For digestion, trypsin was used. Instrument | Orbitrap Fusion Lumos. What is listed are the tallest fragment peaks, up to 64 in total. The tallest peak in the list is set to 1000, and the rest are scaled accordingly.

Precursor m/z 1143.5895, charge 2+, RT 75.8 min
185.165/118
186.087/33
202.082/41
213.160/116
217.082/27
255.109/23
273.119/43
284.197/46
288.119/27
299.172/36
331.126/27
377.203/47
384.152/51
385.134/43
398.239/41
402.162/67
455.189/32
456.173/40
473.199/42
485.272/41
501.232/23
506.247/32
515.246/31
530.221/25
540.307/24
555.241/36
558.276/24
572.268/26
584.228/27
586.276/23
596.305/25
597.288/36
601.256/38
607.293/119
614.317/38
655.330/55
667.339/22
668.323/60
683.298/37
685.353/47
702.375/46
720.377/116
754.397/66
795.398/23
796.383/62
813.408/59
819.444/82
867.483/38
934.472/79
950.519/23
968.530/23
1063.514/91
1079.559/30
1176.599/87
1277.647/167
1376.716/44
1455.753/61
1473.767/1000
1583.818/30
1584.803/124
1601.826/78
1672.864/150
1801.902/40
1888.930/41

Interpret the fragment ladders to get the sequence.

Charge 2+ and m/z 1143.5895 put the neutral mass of the precursor at 2285.164 Da.

Series: y; read from: C-terminus; start: water plus a proton (19.018):
y(n) 377.203: +358.185 = a gap of unknown composition
y(n) 506.247: +129.044 = E
y(n) 607.293: +101.046 = T
y(n) 720.377: +113.084 = L/I
y(n) 819.444: +99.067 = V
y(n) 934.472: +115.028 = D
y(n) 1063.514: +129.042 = E
y(n) 1176.599: +113.085 = L/I
y(n) 1277.647: +101.048 = T
y(n) 1376.716: +99.069 = V
y(n) 1473.767: +97.051 = P
y(n) 1601.826: +128.059 = Q
y(n) 1672.864: +71.038 = A
y(n) 1801.902: +129.038 = E
y(n) 1888.930: +87.028 = S
Gap from the last y ion to MH+: 397.24 = a gap of unknown composition

The b-ion series, read from the N-terminus, with a start of 1.007 (one proton):
b2 213.160: +212.153 = a gap that fits L/I + V (order open)
b3 284.197: +71.037 = A
b4 398.239: +114.042 = N
b5 485.272: +87.033 = S
b6 614.317: +129.045 = E
b7 685.353: +71.036 = A
b8 813.408: +128.055 = Q

Partial sequence: [212.153]ANSEAQPVTLEDVLTE[358.185]. Read L as L or I.

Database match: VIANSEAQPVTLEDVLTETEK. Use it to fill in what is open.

The gap of 212.153 is VI, calculated 212.152.
The gap of 358.185 is TEK, calculated 358.185.
The peptide's calculated mass is 2285.164 Da.

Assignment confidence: 99%
Identified fragments: a2 (185.165) | int. AN (186.087) | int. NS (202.082) | b2 (213.160) | int. SE (217.082) | int. ANS-H2O (255.109) | int. ANS (273.119) | b3 (284.197) | int. SEA (288.119) | int. IAN (299.172) | int. NSE (331.126) | y3 (377.203) | b4 (398.239) | int. ANSE (402.162) | b5 (485.272) | y4 (506.247) | b6-H2O (596.305) | b6-NH3 (597.288) | y5 (607.293) | b6 (614.317) | int. PVTLED (655.330) | b7-H2O (667.339) | b7-NH3 (668.323) | b7 (685.353) | y6 (720.377) | b8-H2O (795.398) | b8-NH3 (796.383) | b8 (813.408) | y7 (819.444) | y8 (934.472) | y9 (1063.514) | y10 (1176.599) | y11 (1277.647) | y12 (1376.716) | y13-H2O (1455.753) | y13 (1473.767) | y14-H2O (1583.818) | y14-NH3 (1584.803) | y14 (1601.826) | y15 (1672.864) | y16 (1801.902) | y17 (1888.930)